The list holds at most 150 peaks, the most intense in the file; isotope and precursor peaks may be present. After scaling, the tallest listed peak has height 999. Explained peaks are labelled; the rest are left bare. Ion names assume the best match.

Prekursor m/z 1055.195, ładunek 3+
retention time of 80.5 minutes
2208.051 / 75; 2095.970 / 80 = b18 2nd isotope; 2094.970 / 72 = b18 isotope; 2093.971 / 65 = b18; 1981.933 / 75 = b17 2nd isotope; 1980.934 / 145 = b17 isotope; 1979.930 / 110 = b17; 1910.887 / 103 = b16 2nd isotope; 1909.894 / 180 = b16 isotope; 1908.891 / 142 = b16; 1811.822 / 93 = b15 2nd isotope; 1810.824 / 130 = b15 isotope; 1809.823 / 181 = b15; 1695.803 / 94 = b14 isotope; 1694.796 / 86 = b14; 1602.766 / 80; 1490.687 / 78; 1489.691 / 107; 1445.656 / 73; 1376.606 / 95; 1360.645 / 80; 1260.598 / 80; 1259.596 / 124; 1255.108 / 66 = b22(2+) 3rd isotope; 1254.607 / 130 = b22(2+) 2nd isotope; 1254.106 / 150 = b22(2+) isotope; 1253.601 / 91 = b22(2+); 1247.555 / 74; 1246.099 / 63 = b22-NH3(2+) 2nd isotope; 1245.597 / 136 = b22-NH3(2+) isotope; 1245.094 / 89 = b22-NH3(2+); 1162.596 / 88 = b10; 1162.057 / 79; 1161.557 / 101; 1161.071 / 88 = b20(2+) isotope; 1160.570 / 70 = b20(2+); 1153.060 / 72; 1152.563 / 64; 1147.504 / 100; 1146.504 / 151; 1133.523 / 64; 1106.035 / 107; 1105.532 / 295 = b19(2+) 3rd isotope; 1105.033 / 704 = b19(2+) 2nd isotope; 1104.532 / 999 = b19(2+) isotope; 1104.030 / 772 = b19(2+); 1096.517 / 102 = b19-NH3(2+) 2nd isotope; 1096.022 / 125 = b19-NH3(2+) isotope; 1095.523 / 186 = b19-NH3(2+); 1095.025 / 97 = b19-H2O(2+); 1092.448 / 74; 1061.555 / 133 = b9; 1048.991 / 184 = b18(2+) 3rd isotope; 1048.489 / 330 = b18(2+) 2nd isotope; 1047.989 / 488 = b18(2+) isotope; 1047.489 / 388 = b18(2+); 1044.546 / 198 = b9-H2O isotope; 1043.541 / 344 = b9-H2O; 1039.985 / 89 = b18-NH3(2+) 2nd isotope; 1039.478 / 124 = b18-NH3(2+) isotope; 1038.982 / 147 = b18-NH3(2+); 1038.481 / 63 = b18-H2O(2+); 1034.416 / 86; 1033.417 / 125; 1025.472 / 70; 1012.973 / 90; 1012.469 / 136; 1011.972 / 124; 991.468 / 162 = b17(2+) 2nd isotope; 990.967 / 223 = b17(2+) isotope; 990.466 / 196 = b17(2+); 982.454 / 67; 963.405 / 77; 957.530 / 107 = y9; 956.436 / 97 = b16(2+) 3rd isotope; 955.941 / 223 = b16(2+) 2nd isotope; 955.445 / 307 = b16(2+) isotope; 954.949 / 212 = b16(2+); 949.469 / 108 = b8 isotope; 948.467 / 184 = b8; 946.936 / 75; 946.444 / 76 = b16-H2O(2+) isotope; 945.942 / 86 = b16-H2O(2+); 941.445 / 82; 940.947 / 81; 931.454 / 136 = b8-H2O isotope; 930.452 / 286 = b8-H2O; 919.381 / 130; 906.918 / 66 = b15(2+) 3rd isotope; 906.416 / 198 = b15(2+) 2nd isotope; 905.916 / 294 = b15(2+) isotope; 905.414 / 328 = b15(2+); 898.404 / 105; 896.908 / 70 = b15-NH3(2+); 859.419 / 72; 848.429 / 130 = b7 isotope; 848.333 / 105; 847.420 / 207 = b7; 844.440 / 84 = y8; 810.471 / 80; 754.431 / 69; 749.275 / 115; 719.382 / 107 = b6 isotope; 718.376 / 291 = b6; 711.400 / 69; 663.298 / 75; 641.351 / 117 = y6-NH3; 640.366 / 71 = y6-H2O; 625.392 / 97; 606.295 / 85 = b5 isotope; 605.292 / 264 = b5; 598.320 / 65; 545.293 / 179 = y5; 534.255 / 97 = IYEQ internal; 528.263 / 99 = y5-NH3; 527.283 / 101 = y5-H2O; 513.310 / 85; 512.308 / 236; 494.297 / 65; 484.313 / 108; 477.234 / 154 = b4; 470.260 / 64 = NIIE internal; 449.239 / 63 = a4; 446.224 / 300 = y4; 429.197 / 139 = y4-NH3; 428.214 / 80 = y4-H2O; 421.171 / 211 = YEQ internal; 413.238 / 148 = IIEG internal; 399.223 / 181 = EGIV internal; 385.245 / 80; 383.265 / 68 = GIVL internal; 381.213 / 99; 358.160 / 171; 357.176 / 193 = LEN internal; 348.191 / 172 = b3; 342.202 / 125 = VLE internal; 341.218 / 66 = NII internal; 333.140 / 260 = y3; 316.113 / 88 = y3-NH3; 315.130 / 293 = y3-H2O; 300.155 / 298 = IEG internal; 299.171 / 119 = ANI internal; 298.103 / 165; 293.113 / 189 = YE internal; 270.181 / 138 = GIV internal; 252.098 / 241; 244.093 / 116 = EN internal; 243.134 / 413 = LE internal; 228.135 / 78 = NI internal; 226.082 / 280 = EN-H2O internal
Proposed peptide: AIYEQLETITDKC(+57.02)EDVANIIEGIVLENA
Probability: 99%
Competing matches: nothing close
Mods: carbamidomethylation on C13 | Chemical formula: C137H223N33O50S | Calculated monoisotopic mass: 3162.5642 Da | Bonds covered: 19 of 27 | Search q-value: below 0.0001 | Source protein: DUF47 domain-containing protein (H16_A2274, Q0K9F0) | Organism: Cupriavidus necator | Order not shown by the fragments: A1-Y3, D11-E14, E21-G22, E26-A28

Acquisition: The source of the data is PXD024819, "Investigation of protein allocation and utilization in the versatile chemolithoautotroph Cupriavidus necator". The sample was sourced from Cupriavidus necator H16. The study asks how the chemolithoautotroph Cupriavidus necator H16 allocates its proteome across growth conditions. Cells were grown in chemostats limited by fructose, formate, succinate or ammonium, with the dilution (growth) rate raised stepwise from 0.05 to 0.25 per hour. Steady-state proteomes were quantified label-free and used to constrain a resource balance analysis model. Recorded for this sample: strain: H16 (DSM 428); genome: GCA_000009285.2; material: whole cells; setting: chemostat steady state; medium: minimal medium, ammonium limitation (fructose carbon source); dilution rate: 0.20 per hour. Enzymatic digestion was performed using trypsin. Which instrument and fragmentation? Q Exactive HF and HCD.